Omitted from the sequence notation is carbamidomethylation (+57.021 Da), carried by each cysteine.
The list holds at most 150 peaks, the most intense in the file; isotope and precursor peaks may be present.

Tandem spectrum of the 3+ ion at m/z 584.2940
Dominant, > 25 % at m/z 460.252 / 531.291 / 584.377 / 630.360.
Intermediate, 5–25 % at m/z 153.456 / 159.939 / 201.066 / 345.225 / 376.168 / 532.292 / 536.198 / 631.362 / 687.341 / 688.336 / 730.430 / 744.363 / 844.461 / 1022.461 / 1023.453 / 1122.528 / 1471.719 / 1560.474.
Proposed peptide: EMLIAEGYDVVADLGR (prob. 99%)
PTMs: none; Chemical formula: C76H123N19O26S; Theoretical neutral mass: 1749.8607 Da; Error: -0.3 ppm; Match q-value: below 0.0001; Protein: Putative transcriptional regulatory protein pdtaR (pdtaR, A0A0D8FS13); Protein positions: 20-35; Protein's organism: Ferrimicrobium acidiphilum; Observed mass: 1749.860 Da
Ion assignments:
m/z 345.225: y3
m/z 460.252: y4
m/z 531.291: y5
m/z 630.360: y6
m/z 844.461: y8
m/z 687.341: b6
m/z 744.363: b7
m/z 1022.461: b9
m/z 532.292: y5 isotope
m/z 631.362: y6 isotope

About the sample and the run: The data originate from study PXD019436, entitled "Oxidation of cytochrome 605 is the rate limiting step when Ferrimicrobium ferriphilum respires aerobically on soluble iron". Species: Ferrimicrobium acidiphilum DSM 19497. Conditions of this sample: strain: DSM 19497; material: cells. The digestion used trypsin. Fragmentation was carried out by HCD, with Orbitrap Fusion as the instrument.